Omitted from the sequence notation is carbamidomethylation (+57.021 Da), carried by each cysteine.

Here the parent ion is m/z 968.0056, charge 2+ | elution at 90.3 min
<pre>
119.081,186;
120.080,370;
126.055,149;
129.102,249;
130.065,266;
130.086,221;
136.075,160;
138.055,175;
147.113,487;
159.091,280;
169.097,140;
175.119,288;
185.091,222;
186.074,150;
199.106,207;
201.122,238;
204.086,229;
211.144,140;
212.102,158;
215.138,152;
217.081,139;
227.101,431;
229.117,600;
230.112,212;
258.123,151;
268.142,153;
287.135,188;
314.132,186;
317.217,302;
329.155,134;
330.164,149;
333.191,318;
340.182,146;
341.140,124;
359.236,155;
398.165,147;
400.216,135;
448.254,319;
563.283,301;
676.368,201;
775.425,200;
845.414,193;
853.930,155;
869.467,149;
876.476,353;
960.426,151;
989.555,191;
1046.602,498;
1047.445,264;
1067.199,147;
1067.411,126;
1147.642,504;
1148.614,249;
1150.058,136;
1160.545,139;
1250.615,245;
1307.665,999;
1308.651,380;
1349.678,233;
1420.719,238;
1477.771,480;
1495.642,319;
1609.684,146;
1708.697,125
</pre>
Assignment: VETQGLCTGLTVLDMGLK
Estimated confidence: 0.90
Modified residues: only the fixed ones | Molecular formula: C82H143N21O28S2 | Calculated monoisotopic mass: 1933.9853 Da | Error: +5.9 ppm | Intensity explained: 50% | Backbone bonds with an ion: 15 of 17 | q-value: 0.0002 | Protein's organism: Marchantia polymorpha
Identified fragments: y1 = 147.113; y3 = 317.217; y4 = 448.254; y5 = 563.283; y6 = 676.368; y7 = 775.425; y8 = 876.476; y9 = 989.555; y10 = 1046.602; y11 = 1147.642; y12 = 1307.665; y13 = 1420.719; y14 = 1477.771; y16^2 = 853.930; b2 = 229.117; b3 = 330.164; b11 = 1160.545; y1-H2O = 129.102; y1-NH3 = 130.086; y16-NH3^2 = 845.414; a2 = 201.122; internal TQ-H2O = 212.102; internal LT = 215.138; internal TQ = 230.112; internal TQG = 287.135; internal TQGL = 400.216

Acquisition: This sample is of Marchantia polymorpha origin. The sample: run type: fraction series; material: thallus with rhizoids; pooled conditions: Tak-1, Tak-2, Mpfer-1, Mpmri-1; extract: strong cation exchange fractionation; fraction: SCX fraction 6. Digest: trypsin. Run on Q Exactive Plus, fragmented with HCD.